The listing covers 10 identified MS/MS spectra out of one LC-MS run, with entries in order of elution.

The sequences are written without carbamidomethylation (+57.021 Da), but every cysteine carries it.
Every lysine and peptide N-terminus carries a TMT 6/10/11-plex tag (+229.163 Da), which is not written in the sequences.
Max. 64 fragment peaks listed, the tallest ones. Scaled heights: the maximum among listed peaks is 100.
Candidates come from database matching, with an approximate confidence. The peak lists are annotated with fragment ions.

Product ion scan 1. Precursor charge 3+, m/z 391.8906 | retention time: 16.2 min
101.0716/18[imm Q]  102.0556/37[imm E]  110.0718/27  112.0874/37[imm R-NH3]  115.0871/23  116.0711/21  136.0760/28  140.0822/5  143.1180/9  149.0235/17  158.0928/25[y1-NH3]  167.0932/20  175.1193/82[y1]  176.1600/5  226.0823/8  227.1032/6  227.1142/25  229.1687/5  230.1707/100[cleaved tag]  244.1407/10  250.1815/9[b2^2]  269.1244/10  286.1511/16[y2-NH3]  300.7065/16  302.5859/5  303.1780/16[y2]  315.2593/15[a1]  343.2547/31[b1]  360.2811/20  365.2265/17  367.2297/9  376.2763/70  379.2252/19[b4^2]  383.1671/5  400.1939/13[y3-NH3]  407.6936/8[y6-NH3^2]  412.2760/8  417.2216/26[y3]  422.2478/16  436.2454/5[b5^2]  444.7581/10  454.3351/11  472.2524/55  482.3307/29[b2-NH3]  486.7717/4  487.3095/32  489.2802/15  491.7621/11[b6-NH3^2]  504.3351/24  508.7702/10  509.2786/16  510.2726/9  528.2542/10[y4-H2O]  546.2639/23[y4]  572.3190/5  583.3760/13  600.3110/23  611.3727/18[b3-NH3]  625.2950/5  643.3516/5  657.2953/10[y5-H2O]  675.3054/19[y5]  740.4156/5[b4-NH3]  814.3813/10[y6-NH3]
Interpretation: LREENQR
Assignment confidence: almost certain, 99%

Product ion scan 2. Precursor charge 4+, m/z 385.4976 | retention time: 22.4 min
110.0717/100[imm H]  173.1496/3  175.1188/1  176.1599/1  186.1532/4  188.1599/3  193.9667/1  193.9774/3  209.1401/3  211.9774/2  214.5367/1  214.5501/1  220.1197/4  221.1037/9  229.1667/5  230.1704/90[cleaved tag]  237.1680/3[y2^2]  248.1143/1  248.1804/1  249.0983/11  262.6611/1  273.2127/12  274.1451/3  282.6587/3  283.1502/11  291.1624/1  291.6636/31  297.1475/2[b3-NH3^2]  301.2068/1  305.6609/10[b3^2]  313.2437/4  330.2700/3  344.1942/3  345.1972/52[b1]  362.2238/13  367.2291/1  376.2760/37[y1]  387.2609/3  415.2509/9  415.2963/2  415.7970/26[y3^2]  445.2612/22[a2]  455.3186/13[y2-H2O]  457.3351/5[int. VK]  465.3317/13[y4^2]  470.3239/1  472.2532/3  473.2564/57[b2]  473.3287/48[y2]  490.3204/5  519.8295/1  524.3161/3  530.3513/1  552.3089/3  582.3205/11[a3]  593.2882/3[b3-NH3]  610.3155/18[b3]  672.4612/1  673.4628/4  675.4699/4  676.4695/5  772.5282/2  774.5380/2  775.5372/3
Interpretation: DQHVKPK
Assignment confidence: almost certain, 99%

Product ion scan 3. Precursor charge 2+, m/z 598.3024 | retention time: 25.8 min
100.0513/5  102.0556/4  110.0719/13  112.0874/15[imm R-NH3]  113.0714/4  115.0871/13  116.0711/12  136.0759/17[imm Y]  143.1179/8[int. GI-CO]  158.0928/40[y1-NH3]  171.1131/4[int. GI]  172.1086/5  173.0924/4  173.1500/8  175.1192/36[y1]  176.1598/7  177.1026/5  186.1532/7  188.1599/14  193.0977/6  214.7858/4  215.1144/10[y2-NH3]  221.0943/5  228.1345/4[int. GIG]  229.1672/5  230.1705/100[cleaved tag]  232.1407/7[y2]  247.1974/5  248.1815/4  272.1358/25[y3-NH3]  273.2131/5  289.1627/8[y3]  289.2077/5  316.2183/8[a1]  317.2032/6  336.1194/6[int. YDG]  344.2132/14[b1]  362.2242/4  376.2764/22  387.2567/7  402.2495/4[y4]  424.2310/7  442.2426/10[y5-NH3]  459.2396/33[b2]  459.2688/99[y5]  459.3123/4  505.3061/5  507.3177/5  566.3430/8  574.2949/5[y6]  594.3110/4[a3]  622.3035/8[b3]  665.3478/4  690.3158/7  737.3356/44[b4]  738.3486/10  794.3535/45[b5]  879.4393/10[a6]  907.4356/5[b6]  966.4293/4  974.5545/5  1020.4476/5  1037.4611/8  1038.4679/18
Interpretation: NDYDGIGGR
Assignment confidence: almost certain, 99%

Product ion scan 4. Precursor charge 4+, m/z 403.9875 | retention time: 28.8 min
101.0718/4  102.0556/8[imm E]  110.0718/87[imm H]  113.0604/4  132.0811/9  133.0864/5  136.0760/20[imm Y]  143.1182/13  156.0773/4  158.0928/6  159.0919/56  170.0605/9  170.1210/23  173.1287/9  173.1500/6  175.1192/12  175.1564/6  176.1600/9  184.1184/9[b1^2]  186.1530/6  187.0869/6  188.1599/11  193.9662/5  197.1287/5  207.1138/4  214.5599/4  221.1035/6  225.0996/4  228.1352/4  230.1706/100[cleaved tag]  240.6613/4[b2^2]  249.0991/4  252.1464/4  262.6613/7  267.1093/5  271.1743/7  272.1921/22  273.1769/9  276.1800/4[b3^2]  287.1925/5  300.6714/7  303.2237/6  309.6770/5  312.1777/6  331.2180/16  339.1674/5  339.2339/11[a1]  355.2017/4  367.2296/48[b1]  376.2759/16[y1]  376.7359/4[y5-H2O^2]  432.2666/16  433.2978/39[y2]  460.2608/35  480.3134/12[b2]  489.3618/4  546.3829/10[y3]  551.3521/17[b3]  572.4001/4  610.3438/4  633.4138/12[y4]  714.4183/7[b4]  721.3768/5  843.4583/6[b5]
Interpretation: HLAYEHSLGK
Assignment confidence: almost certain, 99%

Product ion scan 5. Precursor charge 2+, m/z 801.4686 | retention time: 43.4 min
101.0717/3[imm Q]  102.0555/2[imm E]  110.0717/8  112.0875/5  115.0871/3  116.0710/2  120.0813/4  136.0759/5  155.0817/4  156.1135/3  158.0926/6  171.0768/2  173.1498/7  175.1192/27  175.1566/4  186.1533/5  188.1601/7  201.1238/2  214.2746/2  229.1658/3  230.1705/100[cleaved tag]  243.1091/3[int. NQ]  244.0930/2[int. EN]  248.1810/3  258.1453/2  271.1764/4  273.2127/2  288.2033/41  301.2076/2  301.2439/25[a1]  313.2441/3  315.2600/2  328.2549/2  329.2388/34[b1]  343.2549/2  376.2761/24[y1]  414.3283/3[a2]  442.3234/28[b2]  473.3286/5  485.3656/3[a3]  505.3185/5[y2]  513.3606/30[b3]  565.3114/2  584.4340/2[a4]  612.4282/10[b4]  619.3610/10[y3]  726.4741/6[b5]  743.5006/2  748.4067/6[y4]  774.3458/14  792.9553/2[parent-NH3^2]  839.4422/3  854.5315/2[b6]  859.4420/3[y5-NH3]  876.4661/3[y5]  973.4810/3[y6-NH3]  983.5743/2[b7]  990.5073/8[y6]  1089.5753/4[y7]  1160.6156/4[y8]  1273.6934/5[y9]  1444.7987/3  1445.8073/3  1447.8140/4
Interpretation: VLAVNQENEK
Assignment confidence: almost certain, 99%

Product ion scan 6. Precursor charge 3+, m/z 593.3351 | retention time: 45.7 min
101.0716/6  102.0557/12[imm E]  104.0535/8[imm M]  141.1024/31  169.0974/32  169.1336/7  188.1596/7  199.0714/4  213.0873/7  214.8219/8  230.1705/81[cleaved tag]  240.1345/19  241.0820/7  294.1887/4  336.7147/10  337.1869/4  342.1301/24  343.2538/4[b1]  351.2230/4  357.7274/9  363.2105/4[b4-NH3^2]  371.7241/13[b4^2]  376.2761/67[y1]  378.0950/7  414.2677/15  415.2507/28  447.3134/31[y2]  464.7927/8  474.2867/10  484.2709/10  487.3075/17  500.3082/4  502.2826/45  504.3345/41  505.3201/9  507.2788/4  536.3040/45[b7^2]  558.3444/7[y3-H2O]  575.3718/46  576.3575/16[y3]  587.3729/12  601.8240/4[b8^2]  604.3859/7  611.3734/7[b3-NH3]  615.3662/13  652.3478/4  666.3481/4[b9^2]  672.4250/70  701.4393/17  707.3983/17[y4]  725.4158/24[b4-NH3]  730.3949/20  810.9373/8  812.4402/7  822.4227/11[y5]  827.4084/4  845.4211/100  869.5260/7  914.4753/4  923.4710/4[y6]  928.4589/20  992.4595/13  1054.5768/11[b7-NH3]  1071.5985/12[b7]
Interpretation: LRENLTDMEAK
Assignment confidence: almost certain, 99%

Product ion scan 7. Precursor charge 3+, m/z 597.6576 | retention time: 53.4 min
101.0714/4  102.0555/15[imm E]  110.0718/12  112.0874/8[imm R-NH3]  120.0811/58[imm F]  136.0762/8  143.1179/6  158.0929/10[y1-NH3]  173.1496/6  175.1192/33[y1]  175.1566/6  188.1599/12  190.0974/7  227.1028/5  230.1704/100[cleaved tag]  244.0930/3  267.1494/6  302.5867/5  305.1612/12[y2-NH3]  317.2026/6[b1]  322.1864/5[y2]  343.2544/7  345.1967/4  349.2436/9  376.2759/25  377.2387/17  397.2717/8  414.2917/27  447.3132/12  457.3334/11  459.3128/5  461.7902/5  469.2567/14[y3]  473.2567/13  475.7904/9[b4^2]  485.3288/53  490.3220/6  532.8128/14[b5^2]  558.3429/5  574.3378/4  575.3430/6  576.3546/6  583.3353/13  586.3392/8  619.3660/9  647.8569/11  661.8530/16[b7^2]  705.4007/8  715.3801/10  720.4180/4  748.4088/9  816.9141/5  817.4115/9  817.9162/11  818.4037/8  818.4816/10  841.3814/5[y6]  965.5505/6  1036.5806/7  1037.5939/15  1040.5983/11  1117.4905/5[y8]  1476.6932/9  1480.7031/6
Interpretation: SKFENEEFFR
Assignment confidence: almost certain, 99%

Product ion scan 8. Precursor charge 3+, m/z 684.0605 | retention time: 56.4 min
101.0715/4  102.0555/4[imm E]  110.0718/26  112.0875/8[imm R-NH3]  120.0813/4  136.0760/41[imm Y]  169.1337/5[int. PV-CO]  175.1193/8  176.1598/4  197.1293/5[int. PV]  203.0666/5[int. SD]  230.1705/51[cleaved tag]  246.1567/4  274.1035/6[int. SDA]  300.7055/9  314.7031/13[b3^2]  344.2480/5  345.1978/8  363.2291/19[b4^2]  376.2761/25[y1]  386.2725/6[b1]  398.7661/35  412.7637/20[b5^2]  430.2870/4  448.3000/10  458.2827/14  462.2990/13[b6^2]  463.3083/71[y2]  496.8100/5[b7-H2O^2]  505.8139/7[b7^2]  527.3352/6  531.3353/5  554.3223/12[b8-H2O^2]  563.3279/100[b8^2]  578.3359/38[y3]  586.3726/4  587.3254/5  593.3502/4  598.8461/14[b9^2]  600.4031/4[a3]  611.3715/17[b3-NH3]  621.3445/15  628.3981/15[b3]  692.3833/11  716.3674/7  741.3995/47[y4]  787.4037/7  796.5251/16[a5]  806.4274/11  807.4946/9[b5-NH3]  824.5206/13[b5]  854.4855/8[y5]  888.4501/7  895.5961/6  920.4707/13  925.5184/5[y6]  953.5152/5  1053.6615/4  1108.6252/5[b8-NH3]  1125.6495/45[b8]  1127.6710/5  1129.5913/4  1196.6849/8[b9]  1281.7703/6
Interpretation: RLEPVVSDAIYDSK
Assignment confidence: almost certain, 99%

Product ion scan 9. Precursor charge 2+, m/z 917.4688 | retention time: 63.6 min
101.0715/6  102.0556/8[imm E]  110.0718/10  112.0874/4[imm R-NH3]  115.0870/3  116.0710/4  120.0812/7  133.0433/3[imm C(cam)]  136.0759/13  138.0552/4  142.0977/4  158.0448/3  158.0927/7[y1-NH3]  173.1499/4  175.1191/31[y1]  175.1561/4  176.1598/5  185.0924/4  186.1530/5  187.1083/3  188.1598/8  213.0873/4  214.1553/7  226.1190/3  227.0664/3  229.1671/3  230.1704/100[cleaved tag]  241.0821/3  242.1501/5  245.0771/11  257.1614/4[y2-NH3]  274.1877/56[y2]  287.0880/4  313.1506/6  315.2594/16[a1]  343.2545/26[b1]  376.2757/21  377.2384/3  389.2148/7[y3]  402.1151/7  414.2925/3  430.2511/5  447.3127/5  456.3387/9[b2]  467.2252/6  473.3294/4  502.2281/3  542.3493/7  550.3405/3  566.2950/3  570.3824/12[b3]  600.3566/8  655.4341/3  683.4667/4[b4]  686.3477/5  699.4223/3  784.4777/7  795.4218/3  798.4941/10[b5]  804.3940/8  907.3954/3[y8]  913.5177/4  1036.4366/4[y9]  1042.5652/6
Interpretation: LLNLDEGCSVDDVR
Assignment confidence: almost certain, 99%

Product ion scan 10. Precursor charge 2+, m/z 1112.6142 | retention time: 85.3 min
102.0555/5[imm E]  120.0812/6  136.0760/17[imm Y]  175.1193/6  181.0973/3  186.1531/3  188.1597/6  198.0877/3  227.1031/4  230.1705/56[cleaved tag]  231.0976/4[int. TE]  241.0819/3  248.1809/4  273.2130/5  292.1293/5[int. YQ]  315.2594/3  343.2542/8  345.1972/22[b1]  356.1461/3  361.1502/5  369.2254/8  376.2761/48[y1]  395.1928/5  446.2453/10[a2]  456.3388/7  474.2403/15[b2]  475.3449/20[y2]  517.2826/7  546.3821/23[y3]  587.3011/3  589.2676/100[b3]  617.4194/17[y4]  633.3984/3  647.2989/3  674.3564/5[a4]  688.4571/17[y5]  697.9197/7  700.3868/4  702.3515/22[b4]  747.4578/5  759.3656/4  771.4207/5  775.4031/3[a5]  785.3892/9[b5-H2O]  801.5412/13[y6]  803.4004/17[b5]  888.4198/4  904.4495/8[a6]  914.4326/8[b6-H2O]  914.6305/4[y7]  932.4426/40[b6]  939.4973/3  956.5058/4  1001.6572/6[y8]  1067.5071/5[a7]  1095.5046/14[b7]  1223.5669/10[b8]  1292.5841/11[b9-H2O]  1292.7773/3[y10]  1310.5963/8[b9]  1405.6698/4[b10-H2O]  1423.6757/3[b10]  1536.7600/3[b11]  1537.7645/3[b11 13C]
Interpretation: DEDITEYQSILAAAVK
Assignment confidence: almost certain, 99%

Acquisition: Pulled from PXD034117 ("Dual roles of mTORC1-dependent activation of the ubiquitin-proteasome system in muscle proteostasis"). Derived from Mus musculus. Recorded for this sample: material: skeletal muscle. The enzyme used for digestion was trypsin. Instrument used: Q Exactive HF.